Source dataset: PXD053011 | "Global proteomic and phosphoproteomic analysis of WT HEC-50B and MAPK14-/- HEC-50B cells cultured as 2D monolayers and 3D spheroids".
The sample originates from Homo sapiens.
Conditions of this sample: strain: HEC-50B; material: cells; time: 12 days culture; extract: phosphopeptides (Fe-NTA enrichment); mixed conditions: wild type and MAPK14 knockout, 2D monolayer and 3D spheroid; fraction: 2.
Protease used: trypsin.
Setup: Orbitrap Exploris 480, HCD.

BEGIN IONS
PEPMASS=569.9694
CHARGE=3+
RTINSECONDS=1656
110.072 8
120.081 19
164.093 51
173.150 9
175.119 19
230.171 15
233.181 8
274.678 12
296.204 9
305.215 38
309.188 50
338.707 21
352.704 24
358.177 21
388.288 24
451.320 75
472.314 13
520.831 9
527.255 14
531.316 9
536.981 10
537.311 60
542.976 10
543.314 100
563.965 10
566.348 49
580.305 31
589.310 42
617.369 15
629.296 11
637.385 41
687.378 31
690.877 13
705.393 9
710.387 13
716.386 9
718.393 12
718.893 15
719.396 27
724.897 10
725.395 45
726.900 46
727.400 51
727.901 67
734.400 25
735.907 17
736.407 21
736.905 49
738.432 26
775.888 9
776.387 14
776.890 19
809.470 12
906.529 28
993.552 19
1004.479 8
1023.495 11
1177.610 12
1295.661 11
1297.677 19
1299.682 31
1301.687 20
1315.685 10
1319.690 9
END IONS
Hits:
1. (+304.21)-SRS(+79.97)SPATADK(+304.21), probability 95%
PTMs: a TMTpro tag on the N-terminus, phosphorylation on S3 and a TMTpro tag on K10 | Matched intensity: 35% | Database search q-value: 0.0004 | Species: Homo sapiens | Observed mass: 1706.886 Da
Matched peaks:
m/z 451.320: y1
m/z 566.348: y2
m/z 637.385: y3
m/z 738.432: y4
m/z 809.470: y5
m/z 906.529: y6
m/z 993.552: y7
m/z 274.678: b2 2+
m/z 358.177: b3 2+
m/z 629.296: b9 2+
m/z 531.316: b2-NH3
m/z 617.369: b3-H3PO4
m/z 309.188: b3-H3PO4 2+
m/z 352.704: b4-H3PO4 2+
m/z 527.255: b7-H2O 2+
m/z 580.305: b9-H3PO4 2+
m/z 537.311: parent-H3PO4 3+
m/z 563.965: parent-H2O 3+
m/z 305.215: whole tag